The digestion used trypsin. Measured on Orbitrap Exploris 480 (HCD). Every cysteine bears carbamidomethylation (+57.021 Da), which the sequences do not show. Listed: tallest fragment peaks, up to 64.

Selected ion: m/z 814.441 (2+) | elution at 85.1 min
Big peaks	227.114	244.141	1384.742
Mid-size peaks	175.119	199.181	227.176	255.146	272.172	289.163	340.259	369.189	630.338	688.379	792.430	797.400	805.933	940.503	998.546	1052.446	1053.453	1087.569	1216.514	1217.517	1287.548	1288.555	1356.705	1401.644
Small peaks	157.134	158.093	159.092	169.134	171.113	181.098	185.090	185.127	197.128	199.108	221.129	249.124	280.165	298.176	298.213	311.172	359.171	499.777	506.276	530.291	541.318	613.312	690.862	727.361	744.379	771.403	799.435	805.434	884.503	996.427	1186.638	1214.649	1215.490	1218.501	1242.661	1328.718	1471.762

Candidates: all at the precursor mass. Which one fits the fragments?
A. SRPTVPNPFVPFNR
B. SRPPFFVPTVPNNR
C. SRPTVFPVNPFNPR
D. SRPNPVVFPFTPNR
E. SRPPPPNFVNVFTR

C fits best.

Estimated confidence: 99%
Peak labels: 158.093 y1-17 | 169.134 internal-PV-28 | 171.113 internal-PT-28 | 175.119 y1 | 181.098 internal-PT-18 | 197.128 internal-PV | 199.108 internal-PT | 227.114 b2-17 | 244.141 b2 | 255.146 y2-17 | 272.172 y2 | 280.165 internal-PTV-18 | 298.176 internal-PTV | 311.172 internal-PVN | 359.171 internal-NPF | 369.189 y3-17 | 499.777 b9(2+) | 541.318 b5 | 613.312 y5-17 | 630.338 y5 | 688.379 b6 | 727.361 y6-17 | 744.379 y6 | 805.434 prec-18(2+) | 805.933 prec-17(2+) | 884.503 b8 | 940.503 y8 | 998.546 b9 | 1087.569 y9 | 1186.638 y10 | 1242.661 b11 | 1328.718 a12 | 1356.705 b12 | 1384.742 y12